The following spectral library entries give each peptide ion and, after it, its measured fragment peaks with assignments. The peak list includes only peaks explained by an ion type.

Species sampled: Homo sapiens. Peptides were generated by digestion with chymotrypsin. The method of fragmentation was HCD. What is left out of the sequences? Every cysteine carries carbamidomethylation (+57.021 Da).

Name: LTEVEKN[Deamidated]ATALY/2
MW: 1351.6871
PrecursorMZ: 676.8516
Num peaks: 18
136.076 48 imm Y
182.082 94 y1
187.144 36 a2
197.129 30 b2-H2O
215.139 43 b2
295.166 58 y2
326.172 31 b3-H2O
344.182 18 b3
485.249 21 b9-H2O++
520.768 17 b10-H2O++
886.453 23 b8
910.453 16 y8
969.491 24 b9-H2O
987.501 25 b9
1040.527 46 b10-H2O
1058.538 100 b10
1138.564 18 y10
1171.621 17 b11
Match confidence: very likely, 95%

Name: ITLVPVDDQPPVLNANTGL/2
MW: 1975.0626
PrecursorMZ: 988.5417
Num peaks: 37
159.077 5 TG internal
186.088 6 NA internal
197.129 15 b2-H2O
215.139 12 b2
216.098 12 NT internal
228.135 6 LN internal
290.172 8 y3
310.213 84 b3-H2O
312.156 8 PVD internal
314.208 10 TLV internal
328.224 33 b3
386.204 8 y4-H2O
387.188 5 y4-NH3
399.298 21 a4
404.215 7 y4
407.266 9 PPVL internal
411.225 5 VPVD internal
427.183 10 PVDD internal
427.293 17 b4
521.310 9 PPVLN internal
555.242 30 PVDDQ internal
572.270 5 y6-NH3
589.296 7 y6
592.347 8 PPVLNA internal
652.296 7 PVDDQP internal
702.379 8 y7
898.501 9 y9
963.516 6 b9-H2O
977.543 14 y10-H2O
978.531 19 y10-NH3
981.527 19 b9
995.554 100 y10
1078.582 5 b10
1274.700 5 b12
1531.781 7 y15-H2O
1532.767 13 y15-NH3
1549.788 20 y15
Match confidence: near certain, 99%

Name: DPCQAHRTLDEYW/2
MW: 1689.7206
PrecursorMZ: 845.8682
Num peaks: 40
159.092 5 imm W
185.093 5 a2
205.098 14 y1
245.078 4 DE internal
258.092 6 PC internal
355.108 4 b3-H2O
368.162 19 y2
373.119 7 b3
386.151 4 PCQ internal
408.142 4 DEY internal
483.716 4 b8++
501.178 7 b4
540.258 27 b9++
572.216 10 b5
597.772 29 b10++
653.289 5 b11-H2O++
653.783 6 b11-NH3++
662.293 66 b11++
681.280 3 a6
709.275 7 b6
734.820 4 b12-H2O++
735.315 4 b12-NH3++
739.830 10 y11++
743.825 35 b12++
750.349 4 PCQAHR internal
779.352 9 y12-H2O++
788.357 100 y12++
836.865 11 precursor-H2O++
865.376 6 b7
966.425 3 b8
982.465 21 y7
1079.508 14 b9
1119.525 24 y8
1190.562 20 y9
1194.535 11 b10
1301.598 3 y10-NH3
1318.621 14 y10
1323.579 13 b11
1478.651 6 y11
1486.641 5 b12
Match confidence: near certain, 99%

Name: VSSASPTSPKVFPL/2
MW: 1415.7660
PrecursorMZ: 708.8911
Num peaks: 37
159.077 4 SA internal
159.113 7 a2
169.098 4 b2-H2O
187.108 12 b2
226.156 6 PK internal
228.099 9 SSA-H2O internal
229.156 100 y2
246.109 8 SSA internal
256.130 20 b3-H2O
274.141 6 b3
317.183 3 a4
327.168 15 b4-H2O
333.142 7 SSAS internal
345.178 5 b4
376.225 12 y3
404.216 4 a5
414.200 13 b5-H2O
432.211 6 b5
472.294 9 PKVF internal
493.292 14 y9++
511.290 6 PTSPK internal
610.358 14 PTSPKV internal
699.334 4 b8-H2O
700.442 18 y6
787.475 8 y7
888.522 5 y8
942.493 4 b10
967.565 3 y9-H2O
985.575 57 y9
1023.551 3 b11-H2O
1041.561 11 b11
1072.608 20 y10
1143.644 5 y11
1160.635 4 a12
1170.620 4 b12-H2O
1188.630 31 b12
1230.678 5 y12
Match confidence: near certain, 99%